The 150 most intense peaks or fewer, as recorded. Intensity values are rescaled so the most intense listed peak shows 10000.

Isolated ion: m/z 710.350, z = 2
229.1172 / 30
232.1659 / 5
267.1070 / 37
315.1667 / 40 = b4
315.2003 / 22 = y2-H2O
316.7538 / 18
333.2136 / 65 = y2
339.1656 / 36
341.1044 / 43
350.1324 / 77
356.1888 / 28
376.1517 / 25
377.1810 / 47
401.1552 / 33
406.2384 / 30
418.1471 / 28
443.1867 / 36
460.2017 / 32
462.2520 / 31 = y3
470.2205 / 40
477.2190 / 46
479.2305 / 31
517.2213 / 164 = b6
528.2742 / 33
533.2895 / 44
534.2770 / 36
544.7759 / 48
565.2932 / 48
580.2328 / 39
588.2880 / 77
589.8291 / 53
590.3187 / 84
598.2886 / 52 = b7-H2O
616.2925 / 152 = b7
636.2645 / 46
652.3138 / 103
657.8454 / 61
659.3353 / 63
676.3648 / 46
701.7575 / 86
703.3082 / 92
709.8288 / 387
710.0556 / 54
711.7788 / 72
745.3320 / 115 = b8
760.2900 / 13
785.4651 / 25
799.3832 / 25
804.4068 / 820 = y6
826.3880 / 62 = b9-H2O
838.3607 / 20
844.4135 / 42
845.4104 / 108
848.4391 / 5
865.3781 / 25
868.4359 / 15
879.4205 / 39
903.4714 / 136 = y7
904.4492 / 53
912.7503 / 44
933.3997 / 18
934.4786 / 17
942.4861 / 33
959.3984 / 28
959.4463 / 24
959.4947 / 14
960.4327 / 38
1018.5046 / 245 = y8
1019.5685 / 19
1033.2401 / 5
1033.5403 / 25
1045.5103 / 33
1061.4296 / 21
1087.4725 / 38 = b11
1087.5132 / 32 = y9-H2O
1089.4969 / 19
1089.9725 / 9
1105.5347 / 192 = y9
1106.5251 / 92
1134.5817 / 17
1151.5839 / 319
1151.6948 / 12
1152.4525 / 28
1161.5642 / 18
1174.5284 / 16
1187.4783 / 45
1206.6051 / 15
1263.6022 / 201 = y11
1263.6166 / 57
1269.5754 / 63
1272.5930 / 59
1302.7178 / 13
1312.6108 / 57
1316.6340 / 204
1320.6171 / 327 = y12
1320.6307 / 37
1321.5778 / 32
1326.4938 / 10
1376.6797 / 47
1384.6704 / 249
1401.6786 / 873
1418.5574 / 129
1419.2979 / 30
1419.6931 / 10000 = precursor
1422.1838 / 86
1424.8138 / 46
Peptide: VGGTSDVEVNEK[Carboxymethyl]K, fair, 65% / VGGTSDVEVNEKK[Carboxymethyl], speculative, 5%
The fragments leave the site open.

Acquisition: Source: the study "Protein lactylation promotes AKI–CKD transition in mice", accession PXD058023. The sample was taken from Mus musculus. Recorded for this sample: material: kidney. The proteins underwent trypsin digestion. The spectra were recorded on timsTOF Pro. Note that fragments of known charge are reported as if singly charged.